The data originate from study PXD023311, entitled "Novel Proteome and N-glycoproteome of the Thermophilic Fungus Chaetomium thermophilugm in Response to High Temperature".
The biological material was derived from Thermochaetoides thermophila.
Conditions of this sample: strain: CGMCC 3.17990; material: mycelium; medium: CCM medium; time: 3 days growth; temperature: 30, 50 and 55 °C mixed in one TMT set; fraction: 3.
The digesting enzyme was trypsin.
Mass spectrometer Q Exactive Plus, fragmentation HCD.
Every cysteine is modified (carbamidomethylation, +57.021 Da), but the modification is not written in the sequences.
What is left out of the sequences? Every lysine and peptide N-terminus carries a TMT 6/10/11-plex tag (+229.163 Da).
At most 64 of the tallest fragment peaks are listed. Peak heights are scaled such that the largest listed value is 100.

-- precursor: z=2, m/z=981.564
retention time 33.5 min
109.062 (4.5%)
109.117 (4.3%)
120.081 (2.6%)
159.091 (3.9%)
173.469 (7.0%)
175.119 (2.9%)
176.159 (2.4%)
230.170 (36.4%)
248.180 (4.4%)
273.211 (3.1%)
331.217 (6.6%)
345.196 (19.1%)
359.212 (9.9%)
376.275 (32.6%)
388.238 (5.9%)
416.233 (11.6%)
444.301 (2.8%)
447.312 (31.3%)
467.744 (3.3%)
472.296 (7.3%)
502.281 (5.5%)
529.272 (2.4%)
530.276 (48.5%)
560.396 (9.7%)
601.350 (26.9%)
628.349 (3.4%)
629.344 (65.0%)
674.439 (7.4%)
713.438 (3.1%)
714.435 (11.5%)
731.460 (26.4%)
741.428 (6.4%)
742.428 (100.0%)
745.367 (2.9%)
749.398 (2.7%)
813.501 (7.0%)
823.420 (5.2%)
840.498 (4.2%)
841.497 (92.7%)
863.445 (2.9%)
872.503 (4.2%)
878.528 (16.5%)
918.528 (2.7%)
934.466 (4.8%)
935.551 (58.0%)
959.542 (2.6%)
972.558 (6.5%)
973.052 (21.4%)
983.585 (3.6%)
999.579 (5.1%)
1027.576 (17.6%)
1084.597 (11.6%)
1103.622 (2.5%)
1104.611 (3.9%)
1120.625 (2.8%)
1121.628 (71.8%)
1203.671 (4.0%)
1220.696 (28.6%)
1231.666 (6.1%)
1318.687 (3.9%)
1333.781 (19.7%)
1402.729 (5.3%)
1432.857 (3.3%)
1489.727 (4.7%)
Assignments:
120.081  F immonium
159.091  W immonium
230.170  cleaved tag
345.196  b1
376.275  y1
388.238  a2
416.233  b2
447.312  y2
502.281  a3
530.276  b3
560.396  y3
601.350  a4
629.344  b4
674.439  y4
714.435  y5-NH3
731.460  y5
742.428  b5
813.501  a6
841.497  b6
878.528  y6
918.528  y7-NH3
935.551  y7
972.558  prec-H2O++
973.052  prec-NH3++
999.579  a7
1027.576  b7
1084.597  b8
1104.611  y8-NH3
1121.628  y8
1203.671  y9-NH3
1220.696  y9
1231.666  b9
1333.781  y10
1402.729  b11
1432.857  y11
Rank 1: DANVLVWGFGNIAK [0.99]
Modified residues: only the fixed ones
Monoisotopic mass: 1961.1140 Da
Bond coverage: 13 of 13
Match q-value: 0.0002
Observed mass: 1961.113 Da